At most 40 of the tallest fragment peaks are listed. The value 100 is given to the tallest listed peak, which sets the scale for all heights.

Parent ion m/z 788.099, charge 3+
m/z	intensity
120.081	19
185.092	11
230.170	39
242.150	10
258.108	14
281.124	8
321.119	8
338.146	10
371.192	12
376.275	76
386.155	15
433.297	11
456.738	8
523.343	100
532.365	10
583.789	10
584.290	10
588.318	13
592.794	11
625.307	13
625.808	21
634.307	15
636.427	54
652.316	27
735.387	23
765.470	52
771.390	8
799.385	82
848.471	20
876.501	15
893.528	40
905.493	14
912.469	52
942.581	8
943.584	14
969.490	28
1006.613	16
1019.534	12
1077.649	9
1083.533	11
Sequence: [TMT6plex]-M[Oxidation]SSTFIGNTTAIQELFK[TMT6plex]
Est. probability: 99%
Chemical formula: C100[13C]8H174N22[15N]2O32S
Calculated monoisotopic mass: 2361.2656 Da
Share of listed intensity explained: 82%
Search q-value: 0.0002
Source protein: Tubulin beta-3 chain (betaTub60D, P08841)
Taxon: Drosophila melanogaster
Neutral mass: 2361.275 Da
Order taken from the database: M1-T4
Interpreted peaks:
- 523.343: y2
- 799.385: b5
- 376.275: y1
- 636.427: y3
- 765.470: y4
- 912.469: b6
- 893.528: y5
- 230.170: tag ion
- 969.490: b7
- 652.316: b4
- 735.387: b5-CH4SO
- 848.471: b6-CH4SO
- 120.081: imm(F)
- 1006.613: y6
- 634.307: b4-H2O
- 876.501: y5-NH3
- 258.108: QE internal
- 905.493: b7-CH4SO
- 588.318: b4-CH4SO
- 1019.534: b8-CH4SO
- 371.192: IQE internal
- 1083.533: b8
- 242.150: IQ internal
- 1077.649: y7
- 771.390: a5

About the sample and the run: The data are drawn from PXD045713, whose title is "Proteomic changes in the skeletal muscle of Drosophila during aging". The analysed material came from Drosophila melanogaster. The sample: run type: fraction series; strain: w1118; material: thorax (skeletal muscle), male; mixed conditions: age 1 week and 8 weeks; fraction: 10. Digested with trypsin. Instrument: Orbitrap Fusion; fragmentation: HCD.